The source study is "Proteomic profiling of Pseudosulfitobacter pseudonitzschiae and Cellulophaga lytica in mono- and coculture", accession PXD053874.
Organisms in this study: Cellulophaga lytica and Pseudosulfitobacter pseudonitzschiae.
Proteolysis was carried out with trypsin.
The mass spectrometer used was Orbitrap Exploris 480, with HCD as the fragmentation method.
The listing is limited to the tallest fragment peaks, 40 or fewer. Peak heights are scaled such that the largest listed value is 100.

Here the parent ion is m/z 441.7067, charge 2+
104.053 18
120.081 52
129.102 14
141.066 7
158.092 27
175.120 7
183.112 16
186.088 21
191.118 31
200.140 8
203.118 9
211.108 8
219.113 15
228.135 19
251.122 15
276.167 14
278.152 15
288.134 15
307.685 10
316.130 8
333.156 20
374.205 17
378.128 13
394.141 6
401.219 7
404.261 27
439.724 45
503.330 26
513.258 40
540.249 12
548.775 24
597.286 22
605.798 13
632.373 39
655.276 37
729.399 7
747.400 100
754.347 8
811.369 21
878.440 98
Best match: AGVDFDMK (0.99)
Elemental formula: C38H59N9O13S
Precursor mass error: +4.0 ppm
Intensity explained: 24%
Bonds covered: 5 of 7
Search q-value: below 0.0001
Order not shown by the fragments: F5-D6, M7-K8
Ion assignments: imm(M) at 104.05 | imm(F) at 120.08 | y(1)-H2O at 129.10 | a(3) at 200.14 | b(3) at 228.14 | y(2) at 278.15 | internal DFD at 378.13 | internal FDM at 394.14 | y(4) at 540.25 | y(5) at 655.28 | y(6) at 754.35 | y(7) at 811.37
Probable co-eluting peptide: INAFMDEVKTR (3+, m/z 441.90): y(1) at 175.12 | y(2) at 276.17 | y(3) at 404.26 | y(4) at 503.33 | y(5) at 632.37 | y(6) at 747.40 | y(7) at 878.44